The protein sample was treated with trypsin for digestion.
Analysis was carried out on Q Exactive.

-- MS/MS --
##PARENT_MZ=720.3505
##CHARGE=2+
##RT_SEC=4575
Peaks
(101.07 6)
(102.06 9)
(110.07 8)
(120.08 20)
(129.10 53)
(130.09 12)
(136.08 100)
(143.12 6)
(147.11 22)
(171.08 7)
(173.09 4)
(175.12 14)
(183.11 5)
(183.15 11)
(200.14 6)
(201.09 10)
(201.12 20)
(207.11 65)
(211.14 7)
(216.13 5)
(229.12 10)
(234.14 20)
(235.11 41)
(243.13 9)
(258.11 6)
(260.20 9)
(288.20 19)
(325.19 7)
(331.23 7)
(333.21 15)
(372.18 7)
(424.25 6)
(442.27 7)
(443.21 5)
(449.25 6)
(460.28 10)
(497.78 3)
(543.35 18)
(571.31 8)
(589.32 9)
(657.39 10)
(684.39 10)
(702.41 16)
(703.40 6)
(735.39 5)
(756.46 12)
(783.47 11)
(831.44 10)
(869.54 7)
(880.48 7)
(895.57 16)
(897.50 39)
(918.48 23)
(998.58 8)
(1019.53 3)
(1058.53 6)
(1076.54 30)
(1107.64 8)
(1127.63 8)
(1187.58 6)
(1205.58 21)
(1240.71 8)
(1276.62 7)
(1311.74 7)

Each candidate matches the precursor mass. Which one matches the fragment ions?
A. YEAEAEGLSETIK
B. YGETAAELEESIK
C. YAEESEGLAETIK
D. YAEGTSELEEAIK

Option D: YAEGTSELEEAIK.

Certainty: 99%
Ion assignments:
102.06 → imm. E
129.10 → y1-H2O
130.09 → y1-NH3
136.08 → imm. Y
147.11 → y1
173.09 → int(AE-CO)
201.09 → int(AE)
207.11 → a2
235.11 → b2
243.13 → int(EL)
258.11 → int(AEG)
260.20 → y2
331.23 → y3
372.18 → int(ELE)
442.27 → y4-H2O
443.21 → int(LEEA)
460.28 → y4
571.31 → y5-H2O
589.32 → y5
684.39 → y6-H2O
702.41 → y6
831.44 → y7
918.48 → y8
1019.53 → y9
1058.53 → y10-H2O
1076.54 → y10
1187.58 → y11-H2O
1205.58 → y11
1276.62 → y12